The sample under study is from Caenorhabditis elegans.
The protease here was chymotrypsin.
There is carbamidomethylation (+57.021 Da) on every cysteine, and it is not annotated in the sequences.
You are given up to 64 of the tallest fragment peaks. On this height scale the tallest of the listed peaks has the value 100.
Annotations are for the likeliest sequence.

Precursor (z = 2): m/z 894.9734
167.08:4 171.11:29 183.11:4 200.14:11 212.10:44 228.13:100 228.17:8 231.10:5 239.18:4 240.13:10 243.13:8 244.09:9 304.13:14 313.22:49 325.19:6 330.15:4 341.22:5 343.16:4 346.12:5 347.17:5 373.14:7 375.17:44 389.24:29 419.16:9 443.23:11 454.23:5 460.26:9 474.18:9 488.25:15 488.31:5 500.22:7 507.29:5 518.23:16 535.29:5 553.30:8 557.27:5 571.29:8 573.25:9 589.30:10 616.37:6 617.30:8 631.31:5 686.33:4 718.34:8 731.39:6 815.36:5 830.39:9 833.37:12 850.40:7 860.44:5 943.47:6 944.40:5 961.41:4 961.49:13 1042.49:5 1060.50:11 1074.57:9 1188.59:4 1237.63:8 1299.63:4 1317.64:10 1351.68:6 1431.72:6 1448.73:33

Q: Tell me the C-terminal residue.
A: That is leucine or isoleucine (L/I).

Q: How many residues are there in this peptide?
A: Number of residues: 16.

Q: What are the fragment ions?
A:
171.11,b2
200.14,a3
228.13,b3
243.13,y2-H2O
313.22,a4
325.19,LPN internal
341.22,b4
343.16,DQV internal
346.12,TED internal
373.14,EDQ internal
375.17,PNY internal
389.24,y3
474.18,TEDQ internal
488.25,LPNY internal
488.31,y4
535.29,b6-NH3
589.30,PNYLT internal
616.37,y5
718.34,PNYLTE internal
731.39,y6
860.44,y7
943.47,y8-H2O
961.49,y8
1074.57,y9
1237.63,y10
1351.68,y11
1448.73,y12

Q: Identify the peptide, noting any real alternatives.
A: IGGLPNYLTEDQVKEL
Conf.: high
Alternative assignments: none in contention

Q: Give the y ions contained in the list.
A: y3, y4, y5, y6, y7, y8, y9, y10, y11 and y12.

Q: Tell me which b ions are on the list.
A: b2, b3 and b4.

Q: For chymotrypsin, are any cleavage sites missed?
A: 2, after Y7 and L8.

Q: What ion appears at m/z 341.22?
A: The identity of the m/z 341.22 peak is b4: the first 4 residues (IGGL), charge 1+.